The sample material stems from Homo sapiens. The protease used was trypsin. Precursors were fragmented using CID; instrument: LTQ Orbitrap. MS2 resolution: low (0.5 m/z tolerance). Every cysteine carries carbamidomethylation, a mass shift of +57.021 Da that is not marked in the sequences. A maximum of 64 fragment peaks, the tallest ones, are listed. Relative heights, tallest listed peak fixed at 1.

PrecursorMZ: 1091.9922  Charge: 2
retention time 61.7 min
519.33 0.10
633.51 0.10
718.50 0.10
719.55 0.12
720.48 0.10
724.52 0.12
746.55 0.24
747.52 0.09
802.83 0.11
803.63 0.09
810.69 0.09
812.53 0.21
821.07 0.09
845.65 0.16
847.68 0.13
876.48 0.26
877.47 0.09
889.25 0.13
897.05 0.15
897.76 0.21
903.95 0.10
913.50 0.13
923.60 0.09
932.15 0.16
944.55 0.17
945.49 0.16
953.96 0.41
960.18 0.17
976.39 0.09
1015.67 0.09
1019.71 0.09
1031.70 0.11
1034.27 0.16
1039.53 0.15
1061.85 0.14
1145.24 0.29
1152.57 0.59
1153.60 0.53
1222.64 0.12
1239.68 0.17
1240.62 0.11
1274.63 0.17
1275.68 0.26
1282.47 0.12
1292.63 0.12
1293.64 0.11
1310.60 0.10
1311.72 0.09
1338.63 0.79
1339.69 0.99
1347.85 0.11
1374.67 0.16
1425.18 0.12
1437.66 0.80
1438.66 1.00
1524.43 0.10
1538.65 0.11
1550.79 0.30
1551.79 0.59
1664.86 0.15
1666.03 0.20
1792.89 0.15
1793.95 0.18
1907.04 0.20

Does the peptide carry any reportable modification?
Modified: yes (oxidation on M2).

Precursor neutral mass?
2181.970 Da. Working: subtract the proton mass 1.00728 from the m/z, then multiply by 2.

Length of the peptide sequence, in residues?
Number of residues: 18.

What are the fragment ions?
  519.33 y4
  719.55 b12 2+
  746.55 y6
  747.52 y6 13C
  845.65 y7
  876.48 b7
  877.47 b7 13C
  897.05 b15 2+
  944.55 y8
  953.96 b16 2+
  1031.70 y9
  1039.53 b8
  1152.57 b9
  1153.60 b9 13C
  1222.64 b10-NH3
  1239.68 b10
  1240.62 b10 13C
  1310.60 a11
  1338.63 b11
  1437.66 b12
  1550.79 b13
  1551.79 y13
  1664.86 b14
  1792.89 b15
  1793.95 b15 13C

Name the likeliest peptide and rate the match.
RM(+15.99)PCAEDYLSVVLNQLCV (confidence 0.98)